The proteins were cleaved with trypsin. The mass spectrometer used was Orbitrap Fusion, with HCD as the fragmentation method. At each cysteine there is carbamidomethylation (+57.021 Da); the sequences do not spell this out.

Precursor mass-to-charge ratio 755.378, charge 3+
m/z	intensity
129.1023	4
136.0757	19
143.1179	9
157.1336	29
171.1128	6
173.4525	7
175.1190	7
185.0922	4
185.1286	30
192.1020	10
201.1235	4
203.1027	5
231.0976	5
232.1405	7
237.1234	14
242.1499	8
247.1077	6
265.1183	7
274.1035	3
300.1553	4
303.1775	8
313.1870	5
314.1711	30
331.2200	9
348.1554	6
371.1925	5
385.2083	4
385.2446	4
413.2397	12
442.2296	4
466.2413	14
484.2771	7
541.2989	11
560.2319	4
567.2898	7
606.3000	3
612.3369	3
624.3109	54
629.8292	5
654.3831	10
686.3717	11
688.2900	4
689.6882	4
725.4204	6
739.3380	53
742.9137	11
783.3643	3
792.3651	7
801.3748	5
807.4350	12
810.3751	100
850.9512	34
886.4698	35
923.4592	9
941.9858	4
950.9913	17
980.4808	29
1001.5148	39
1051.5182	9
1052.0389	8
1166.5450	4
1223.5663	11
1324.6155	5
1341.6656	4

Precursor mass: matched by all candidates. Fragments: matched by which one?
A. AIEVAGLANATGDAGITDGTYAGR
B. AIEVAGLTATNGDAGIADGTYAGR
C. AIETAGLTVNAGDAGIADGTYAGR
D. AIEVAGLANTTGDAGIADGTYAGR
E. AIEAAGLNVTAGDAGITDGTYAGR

Best fit: D

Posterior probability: 0.99
Identified fragments: 175.1190 (y1+); 232.1405 (y2+); 303.1775 (y3+); 466.2413 (y4+); 567.2898 (y5+); 624.3109 (y6+); 739.3380 (y7+); 810.3751 (y8+); 923.4592 (y9+); 980.4808 (y10+); 1051.5182 (y11+); 1166.5450 (y12+); 1223.5663 (y13+); 1324.6155 (y14+); 185.1286 (b2+); 314.1711 (b3+); 413.2397 (b4+); 484.2771 (b5+); 541.2989 (b6+); 654.3831 (b7+); 725.4204 (b8+); 1341.6656 (b15+); 606.3000 (y6-H2O+); 792.3651 (y8-H2O+); 157.1336 (a2+); 385.2446 (a4+); 143.1179 (int(VA-CO)); 171.1128 (int(VA)); 185.0922 (int(TT-H2O)); 203.1027 (int(TT)); 237.1234 (int(TY-CO)); 242.1499 (int(AGL)); 247.1077 (int(TY-H2O)); 265.1183 (int(TY)); 274.1035 (int(TGD)); 300.1553 (int(EVA)); 313.1870 (int(AGLA)); 136.0757 (immonium Y)